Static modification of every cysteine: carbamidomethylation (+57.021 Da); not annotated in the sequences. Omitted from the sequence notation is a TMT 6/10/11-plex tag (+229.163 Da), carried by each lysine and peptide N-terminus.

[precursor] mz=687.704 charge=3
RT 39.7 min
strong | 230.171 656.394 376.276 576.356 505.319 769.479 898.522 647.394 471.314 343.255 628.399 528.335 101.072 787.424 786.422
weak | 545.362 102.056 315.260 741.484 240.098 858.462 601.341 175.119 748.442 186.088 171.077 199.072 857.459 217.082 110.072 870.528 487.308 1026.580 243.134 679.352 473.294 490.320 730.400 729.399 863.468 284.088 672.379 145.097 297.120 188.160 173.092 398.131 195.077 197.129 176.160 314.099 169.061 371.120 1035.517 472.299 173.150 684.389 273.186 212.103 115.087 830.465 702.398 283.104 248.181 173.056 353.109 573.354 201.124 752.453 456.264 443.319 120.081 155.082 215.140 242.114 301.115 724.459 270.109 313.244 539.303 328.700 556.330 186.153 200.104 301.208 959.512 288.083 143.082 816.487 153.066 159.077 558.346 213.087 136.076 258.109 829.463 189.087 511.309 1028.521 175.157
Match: LQGQLEQGDDTAAEK
Certainty: firm, 99%
Modifications: only the fixed ones
Elemental formula: C81[13C]8H147N21[15N]2O32
Backbone bonds with an ion: 13 of 14
Protein match: ATP-binding cassette sub-family F member 1 (Abcf1, Q6P542)
Protein's organism: Mus musculus
Neutral mass: 2060.090 Da
Stretches of unproven order: G8-D9
Annotation: y1 376.276, y2 505.319, y3 576.356, y4 647.394, y5 748.442, y6 863.468, y8 1035.517, b1 343.255, b2 471.314, b3 528.335, b4 656.394, b5 769.479, b6 898.522, b7 1026.580, y2-H2O 487.308, y3-H2O 558.346, b3-NH3 511.309, b5-NH3 752.453, a1 315.260, a2 443.319, a4 628.399, a5 741.484, a6 870.528, internal AA-CO 115.087, internal AA 143.082, internal TA-CO 145.097, internal TA-H2O 155.082, internal GD 173.056, internal TA 173.092, internal QG 186.088, internal DT-CO 189.087, internal DT-H2O 199.072, internal LE-CO 215.140, internal DT 217.082, internal EQ-H2O 240.098, internal LE 243.134, internal EQ 258.109, internal GDD 288.083, internal QGD 301.115, immonium Q 101.072, immonium E 102.056, tag ion 230.171

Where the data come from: Sample origin: Mus musculus. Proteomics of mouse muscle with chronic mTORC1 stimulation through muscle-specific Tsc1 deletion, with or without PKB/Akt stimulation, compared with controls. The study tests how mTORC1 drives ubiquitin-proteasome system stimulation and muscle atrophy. Sample conditions: material: skeletal muscle. Digestion enzyme: trypsin. Analysis was carried out on Q Exactive HF.